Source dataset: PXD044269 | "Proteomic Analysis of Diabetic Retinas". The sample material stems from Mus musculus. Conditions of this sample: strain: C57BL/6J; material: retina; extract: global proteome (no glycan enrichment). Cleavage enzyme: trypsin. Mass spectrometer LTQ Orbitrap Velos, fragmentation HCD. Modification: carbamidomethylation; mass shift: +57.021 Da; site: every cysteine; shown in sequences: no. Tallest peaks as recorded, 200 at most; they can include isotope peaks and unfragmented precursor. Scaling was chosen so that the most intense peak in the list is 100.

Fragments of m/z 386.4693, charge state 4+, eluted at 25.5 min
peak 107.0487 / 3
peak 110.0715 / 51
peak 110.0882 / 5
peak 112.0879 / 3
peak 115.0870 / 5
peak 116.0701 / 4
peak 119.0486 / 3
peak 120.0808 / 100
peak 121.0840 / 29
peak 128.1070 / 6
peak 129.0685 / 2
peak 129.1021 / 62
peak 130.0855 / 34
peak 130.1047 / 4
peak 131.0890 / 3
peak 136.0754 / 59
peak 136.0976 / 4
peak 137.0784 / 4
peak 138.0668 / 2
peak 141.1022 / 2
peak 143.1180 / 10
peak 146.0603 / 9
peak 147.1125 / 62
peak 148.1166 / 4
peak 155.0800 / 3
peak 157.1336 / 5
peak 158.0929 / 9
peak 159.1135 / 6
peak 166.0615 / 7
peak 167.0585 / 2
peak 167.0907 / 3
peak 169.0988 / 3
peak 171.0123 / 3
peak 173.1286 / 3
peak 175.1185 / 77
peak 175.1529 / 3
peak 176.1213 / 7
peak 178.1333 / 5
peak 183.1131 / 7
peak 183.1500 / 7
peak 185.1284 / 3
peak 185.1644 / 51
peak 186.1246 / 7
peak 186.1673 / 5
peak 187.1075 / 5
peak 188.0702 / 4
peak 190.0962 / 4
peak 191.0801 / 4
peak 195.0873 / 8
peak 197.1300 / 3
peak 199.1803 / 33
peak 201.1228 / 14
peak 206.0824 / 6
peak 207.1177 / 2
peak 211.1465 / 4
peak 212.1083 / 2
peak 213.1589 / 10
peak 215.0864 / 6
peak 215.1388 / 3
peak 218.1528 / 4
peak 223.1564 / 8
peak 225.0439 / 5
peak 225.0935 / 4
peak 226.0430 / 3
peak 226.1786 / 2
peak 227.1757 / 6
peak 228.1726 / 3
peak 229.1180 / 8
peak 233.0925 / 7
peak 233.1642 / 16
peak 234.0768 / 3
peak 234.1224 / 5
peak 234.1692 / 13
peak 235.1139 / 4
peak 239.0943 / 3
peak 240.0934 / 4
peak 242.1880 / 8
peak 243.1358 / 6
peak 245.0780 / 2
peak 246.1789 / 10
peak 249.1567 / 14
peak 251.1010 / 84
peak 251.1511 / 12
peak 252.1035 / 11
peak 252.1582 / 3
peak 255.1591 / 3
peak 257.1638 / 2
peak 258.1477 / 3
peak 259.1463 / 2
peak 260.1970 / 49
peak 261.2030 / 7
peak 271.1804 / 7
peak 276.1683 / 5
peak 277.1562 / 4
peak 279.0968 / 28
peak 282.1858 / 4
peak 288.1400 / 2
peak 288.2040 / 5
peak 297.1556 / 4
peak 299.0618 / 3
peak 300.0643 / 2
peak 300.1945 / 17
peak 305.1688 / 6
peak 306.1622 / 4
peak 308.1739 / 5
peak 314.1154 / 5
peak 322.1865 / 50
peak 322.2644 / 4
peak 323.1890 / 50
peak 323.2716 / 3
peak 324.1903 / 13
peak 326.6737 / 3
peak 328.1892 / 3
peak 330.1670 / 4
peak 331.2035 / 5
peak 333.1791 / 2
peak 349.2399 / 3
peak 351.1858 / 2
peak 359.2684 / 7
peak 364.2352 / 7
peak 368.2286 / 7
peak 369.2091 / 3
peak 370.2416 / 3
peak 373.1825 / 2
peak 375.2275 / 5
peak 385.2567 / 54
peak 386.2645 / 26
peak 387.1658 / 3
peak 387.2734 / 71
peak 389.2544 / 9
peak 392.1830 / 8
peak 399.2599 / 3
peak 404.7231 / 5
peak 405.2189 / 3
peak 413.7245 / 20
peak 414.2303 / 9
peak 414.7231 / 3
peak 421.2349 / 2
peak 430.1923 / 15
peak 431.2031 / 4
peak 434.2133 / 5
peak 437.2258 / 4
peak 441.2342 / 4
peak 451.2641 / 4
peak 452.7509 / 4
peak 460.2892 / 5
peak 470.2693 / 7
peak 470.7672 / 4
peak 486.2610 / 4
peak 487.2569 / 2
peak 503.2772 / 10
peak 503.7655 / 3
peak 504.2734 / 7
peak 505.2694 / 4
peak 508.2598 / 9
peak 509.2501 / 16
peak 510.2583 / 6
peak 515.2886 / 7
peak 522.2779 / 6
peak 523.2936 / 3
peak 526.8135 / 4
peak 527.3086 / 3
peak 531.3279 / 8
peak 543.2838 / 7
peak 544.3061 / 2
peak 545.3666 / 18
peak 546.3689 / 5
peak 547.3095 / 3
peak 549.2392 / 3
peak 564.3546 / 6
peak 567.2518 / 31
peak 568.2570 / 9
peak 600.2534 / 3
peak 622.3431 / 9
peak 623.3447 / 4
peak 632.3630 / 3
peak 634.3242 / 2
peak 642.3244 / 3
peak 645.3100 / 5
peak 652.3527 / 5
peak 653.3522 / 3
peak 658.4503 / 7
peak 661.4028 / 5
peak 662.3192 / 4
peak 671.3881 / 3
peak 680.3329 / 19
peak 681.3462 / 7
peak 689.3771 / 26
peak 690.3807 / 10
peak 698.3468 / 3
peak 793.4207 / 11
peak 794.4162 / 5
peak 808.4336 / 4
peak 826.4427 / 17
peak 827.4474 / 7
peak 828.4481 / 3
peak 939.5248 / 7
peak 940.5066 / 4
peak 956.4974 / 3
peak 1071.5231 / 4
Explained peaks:
y1 147.1125
y2 260.1970
y3 375.2275
y4 504.2734
y5 632.3630
y6 689.3771
y7 826.4427
y7++ 413.7245
y8 939.5248
y8++ 470.2693
y9++ 526.8135
b2 213.1589
b3 328.1892
b11++ 642.3244
y1-H2O 129.1021
y1-NH3 130.0855
y2-H2O 242.1880
y4-H2O 486.2610
y5-NH3++ 308.1739
y7-H2O 808.4336
y7-H2O++ 404.7231
y7-NH3++ 405.2189
a2 185.1644
a3 300.1945
int ILH 364.2352
int IDY 392.1830
int GKED 430.1923
int IDYI 505.2694
immonium H 110.0715
immonium Y 136.0754
y1-H2O 13C 130.1047
y1-NH3 13C 131.0890
immonium Y 13C 137.0784
y1 13C 148.1166
a2 13C 186.1673
y2 13C 261.2030
y7++ 13C 414.2303
y8++ 13C 470.7672
y6 13C 690.3807
y7 13C 827.4474
y7 13C2 828.4481
Call: VIDYILHGKEDIK
Assignment confidence: 99%
Modifications: none
Theoretical neutral mass: 1541.8453 Da
Error: +1.8 ppm
Share of listed intensity explained: 31%
Backbone bonds with an ion: 11 of 12
Measured neutral mass: 1541.848 Da